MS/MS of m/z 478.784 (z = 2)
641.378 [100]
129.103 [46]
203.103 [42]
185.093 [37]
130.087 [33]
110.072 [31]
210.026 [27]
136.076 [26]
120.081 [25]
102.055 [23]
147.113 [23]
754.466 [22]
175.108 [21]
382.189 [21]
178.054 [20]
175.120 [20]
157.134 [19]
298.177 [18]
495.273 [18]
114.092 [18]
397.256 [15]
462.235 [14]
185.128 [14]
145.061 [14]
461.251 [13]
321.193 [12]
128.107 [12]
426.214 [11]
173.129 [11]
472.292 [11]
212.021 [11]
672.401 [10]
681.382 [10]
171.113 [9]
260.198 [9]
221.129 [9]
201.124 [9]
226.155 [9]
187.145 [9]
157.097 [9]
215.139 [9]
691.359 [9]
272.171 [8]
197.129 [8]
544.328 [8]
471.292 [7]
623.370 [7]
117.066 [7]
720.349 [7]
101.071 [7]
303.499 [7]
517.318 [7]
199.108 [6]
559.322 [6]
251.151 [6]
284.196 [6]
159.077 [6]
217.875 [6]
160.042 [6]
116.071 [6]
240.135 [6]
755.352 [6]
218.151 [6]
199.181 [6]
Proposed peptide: TTIPFHLK
Conf.: high, 99%
Modifications: none; Formula: C46H73N11O11; Bond coverage: 6 of 7; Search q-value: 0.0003; Source protein: Biotin carboxylase (accC, A0ABT6TEU1); Stretches of unproven order: none
Assignments: 147.113 (y1), 260.198 (y2), 397.256 (y3), 544.328 (y4), 641.378 (y5), 321.193 (y5²⁺), 754.466 (y6), 203.103 (b2), 129.103 (y1-H2O), 130.087 (y1-NH3), 185.093 (b2-H2O), 298.177 (b3-H2O), 175.108 (a2), 187.145 (int. TI-CO), 197.129 (int. TI-H2O), 215.139 (int. TI), 251.151 (int. HL), 382.189 (int. PFH), 495.273 (int. IPFH), 110.072 (Imm-H), 120.081 (Imm-F)

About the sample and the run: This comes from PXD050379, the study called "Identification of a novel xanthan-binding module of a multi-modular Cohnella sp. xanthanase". organism=Cohnella sp. Experimental condition: strain: 56 VKM B-36720; genome: JAZDQE000000000; material: culture supernatant (secretome); extract: in-gel tryptic digest. Cleaved with trypsin. Which instrument and fragmentation? Q Exactive HF and HCD.